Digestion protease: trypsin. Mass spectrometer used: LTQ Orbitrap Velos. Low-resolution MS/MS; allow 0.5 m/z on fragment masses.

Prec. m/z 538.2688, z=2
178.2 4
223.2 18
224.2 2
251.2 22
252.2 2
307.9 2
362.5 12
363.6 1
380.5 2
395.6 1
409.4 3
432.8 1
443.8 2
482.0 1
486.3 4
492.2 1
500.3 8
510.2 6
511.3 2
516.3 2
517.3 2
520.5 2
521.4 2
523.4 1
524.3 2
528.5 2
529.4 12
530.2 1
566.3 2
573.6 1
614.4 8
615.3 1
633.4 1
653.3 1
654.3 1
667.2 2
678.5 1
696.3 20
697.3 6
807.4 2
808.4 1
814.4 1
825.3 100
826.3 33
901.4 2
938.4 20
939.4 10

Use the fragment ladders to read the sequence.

Since the precursor at m/z 538.2688 has charge 2+, its neutral mass is 1074.523 Da.

Start at 19.018 (water plus a proton) and follow the y series from the C-terminus:
y(n) 409.4: +390.4 = a gap, left open
y(n) 510.2: +100.8 = T
y(n) 696.3: +186.1 = W
y(n) 825.3: +129.0 = E
y(n) 938.4: +113.1 = L/I
MH+ - last y ion: 137.1 = H

So far the sequence reads HLEWT[390.4 Da], with masses in place of the unread parts. I and L are not distinguished.

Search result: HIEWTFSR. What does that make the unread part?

- FSR: calculated 390.202, observed 390.4
Calculated mass 1074.525 Da; observed 1074.523 Da.

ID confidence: high
Matched peaks: 223.2 = a2 | 251.2 = b2 | 409.4 = y3 | 510.2 = y4 | 511.3 = y4 isotope | 529.4 = precursor-18^2 | 696.3 = y5 | 697.3 = y5 isotope | 807.4 = y6-18 | 825.3 = y6 | 826.3 = y6 isotope | 938.4 = y7 | 939.4 = y7 isotope